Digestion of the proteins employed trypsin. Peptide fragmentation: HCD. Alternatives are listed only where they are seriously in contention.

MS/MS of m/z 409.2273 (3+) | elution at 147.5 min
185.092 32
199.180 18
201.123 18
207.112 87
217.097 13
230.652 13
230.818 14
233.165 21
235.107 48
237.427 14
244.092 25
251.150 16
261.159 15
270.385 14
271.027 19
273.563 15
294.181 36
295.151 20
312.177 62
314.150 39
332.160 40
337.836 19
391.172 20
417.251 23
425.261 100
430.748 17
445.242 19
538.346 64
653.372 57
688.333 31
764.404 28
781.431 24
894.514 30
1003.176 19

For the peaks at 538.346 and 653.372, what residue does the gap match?
The observed gap, 115.026, agrees with the residue mass of aspartate (D), 115.027.

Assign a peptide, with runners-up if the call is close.
1) PSFLQDILHR 0.99

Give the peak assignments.
y2 at 312.177, y3 at 425.261, y4 at 538.346, y5 at 653.372, y6 at 781.431, y7 at 894.514, b2 at 185.092, b3 at 332.160, b4 at 445.242, b6 at 688.333, y2-NH3 at 295.151, y6-NH3 at 764.404, b3-H2O at 314.150, a4 at 417.251, internal SF-CO at 207.112, internal SF-H2O at 217.097, internal FL-CO at 233.165, internal SF at 235.107, internal QD at 244.092, internal LH at 251.150, internal FL at 261.159

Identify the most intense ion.
That's y3 at m/z 425.261, in other words the last 3 residues (LHR), charge 1+.

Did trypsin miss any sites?
The peptide contains none.

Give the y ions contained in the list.
y2, y3, y4, y5, y6 and y7.